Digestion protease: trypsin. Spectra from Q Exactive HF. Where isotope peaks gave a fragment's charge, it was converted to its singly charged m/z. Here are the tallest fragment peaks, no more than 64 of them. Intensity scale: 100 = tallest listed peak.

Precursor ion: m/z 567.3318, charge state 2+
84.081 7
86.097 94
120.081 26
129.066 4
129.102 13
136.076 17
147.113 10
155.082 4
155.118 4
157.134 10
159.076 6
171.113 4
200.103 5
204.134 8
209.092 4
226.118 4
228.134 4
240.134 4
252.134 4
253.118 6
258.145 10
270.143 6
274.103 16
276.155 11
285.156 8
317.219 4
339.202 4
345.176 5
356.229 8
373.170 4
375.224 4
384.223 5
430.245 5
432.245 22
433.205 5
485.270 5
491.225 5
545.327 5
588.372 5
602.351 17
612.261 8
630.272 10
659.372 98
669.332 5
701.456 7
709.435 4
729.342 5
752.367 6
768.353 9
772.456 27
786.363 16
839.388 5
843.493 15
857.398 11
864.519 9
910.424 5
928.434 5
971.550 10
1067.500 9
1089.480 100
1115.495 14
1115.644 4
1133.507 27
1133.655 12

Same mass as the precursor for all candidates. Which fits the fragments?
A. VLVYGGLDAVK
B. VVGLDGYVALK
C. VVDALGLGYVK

Choose A, VLVYGGLDAVK. Count the b and y ions that match: 6 for A, 1 for B and 1 for C.

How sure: confident, 99%
Peak labels: {"84.081": "Imm-K-NH3", "86.097": "Imm-L/I", "129.102": "y1-H2O", "136.076": "Imm-Y", "147.113": "y1", "228.134": "internal GGL", "317.219": "y3", "432.245": "y4", "545.327": "y5", "602.351": "y6", "659.372": "y7", "1133.655": "prec"}